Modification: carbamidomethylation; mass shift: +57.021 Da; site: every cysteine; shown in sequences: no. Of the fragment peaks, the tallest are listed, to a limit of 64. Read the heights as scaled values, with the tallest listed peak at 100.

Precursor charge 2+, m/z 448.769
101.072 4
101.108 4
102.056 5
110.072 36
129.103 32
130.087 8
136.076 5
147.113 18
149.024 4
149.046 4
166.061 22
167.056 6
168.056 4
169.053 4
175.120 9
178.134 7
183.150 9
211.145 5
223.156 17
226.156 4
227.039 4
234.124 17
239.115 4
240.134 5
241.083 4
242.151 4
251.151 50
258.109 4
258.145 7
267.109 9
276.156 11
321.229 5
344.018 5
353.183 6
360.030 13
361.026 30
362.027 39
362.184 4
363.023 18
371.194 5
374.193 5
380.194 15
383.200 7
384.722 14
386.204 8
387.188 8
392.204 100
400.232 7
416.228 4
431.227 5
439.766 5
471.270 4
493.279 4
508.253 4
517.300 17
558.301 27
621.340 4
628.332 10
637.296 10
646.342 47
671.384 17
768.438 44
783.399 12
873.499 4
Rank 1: KPLSAPGAR - 0.99
Modifications: none | Chemical formula: C39H69N13O11 | Explained intensity: 18% | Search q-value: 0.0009
Marked peaks:
101.108 → a1
175.120 → y1
226.156 → b2
321.229 → b3-H2O
383.200 → y4-NH3
384.722 → y8 2+
400.232 → y4
439.766 → p-H2O 2+
471.270 → y5
558.301 → y6
671.384 → y7
768.438 → y8

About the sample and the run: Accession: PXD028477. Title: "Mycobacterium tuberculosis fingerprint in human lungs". The study covers Homo sapiens and Mycobacterium tuberculosis H37Rv. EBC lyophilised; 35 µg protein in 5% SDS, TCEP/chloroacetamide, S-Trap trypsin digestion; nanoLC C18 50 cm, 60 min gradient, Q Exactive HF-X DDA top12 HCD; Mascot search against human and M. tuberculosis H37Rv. The sample: material: exhaled breath condensate; extract: total protein, trypsin digest. Protease for the digest: trypsin. The data come from Q Exactive HF-X.